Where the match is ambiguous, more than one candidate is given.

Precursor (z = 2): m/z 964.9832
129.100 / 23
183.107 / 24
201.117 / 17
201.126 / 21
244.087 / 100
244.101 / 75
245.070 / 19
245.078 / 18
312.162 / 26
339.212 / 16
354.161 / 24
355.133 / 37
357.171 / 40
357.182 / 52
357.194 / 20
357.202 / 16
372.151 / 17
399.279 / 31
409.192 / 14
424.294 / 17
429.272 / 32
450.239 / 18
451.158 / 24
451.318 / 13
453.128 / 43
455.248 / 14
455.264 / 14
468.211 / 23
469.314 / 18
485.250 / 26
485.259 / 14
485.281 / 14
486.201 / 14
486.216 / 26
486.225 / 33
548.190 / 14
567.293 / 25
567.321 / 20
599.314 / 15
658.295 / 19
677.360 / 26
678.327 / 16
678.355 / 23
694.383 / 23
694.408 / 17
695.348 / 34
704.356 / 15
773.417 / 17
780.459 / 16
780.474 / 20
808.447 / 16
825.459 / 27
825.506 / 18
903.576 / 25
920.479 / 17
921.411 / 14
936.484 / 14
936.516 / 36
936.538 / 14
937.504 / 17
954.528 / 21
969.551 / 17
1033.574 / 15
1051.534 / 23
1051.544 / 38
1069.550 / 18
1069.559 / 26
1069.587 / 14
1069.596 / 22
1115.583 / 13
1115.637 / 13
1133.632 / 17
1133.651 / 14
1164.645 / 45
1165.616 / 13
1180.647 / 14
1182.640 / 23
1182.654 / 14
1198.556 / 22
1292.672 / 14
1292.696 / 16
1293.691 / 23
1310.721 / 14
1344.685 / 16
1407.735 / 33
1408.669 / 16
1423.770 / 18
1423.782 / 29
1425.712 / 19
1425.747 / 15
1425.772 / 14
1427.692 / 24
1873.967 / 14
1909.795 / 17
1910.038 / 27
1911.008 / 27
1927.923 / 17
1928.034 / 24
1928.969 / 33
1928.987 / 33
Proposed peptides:
1. QVKIDQIEDLQDQLED | high, 90%
Mods: none
Elemental formula: C81H133N21O33
Calculated mass: 1927.9375 Da
Mass error: +7.5 ppm
Share of listed intensity explained: 29%
Cleavages seen: 7 of 15
Protein match: Charged multivesicular body protein 5 (CHMP5, Q9NZZ3)
Residues: 122-137
Taxon: Homo sapiens
Neutral mass: 1927.952 Da
Residues the ladder does not order: Q1-I4, D5-I7, Q13-D16
Explained peaks:
* 245.078 = y(2)-H2O
* 339.212 = b(3)-NH3
* 357.182 = internal IDQ
* 372.151 = internal QDQ
* 451.318 = b(4)-H2O
* 469.314 = b(4)
* 486.216 = y(4)-H2O
* 486.225 = internal DQIE
* 567.321 = b(5)-NH3
* 694.383 = b(6)-H2O
* 704.356 = b(12)-H2O++
* 808.447 = b(7)-NH3
* 825.506 = b(7)
* 936.516 = b(8)-H2O
* 937.504 = b(8)-NH3
* 954.528 = b(8)
* 1051.544 = b(9)-H2O
* 1069.550 = b(9)
* 1164.645 = b(10)-H2O
* 1165.616 = b(10)-NH3
* 1182.640 = b(10)
* 1292.696 = b(11)-H2O
* 1293.691 = b(11)-NH3
* 1310.721 = b(11)
* 1407.735 = b(12)-H2O
* 1408.669 = b(12)-NH3
* 1425.712 = b(12)
* 1928.969 = precursor

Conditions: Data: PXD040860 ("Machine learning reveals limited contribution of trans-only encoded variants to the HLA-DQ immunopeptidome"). Source organism: Homo sapiens. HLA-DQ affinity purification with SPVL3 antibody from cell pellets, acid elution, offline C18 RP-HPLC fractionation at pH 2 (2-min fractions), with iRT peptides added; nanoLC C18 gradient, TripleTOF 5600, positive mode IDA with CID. Conditions of this sample: run type: fraction series; strain: IHW09063; material: HLA-homozygous B lymphoblastoid cells; medium: RPMI with 15% fetal bovine serum and sodium pyruvate; extract: HLA-DQ-bound peptides (SPVL3 antibody affinity eluate); fraction: RP-HPLC fraction 22. Protease digestion: not performed. The measurements were made on TripleTOF 5600.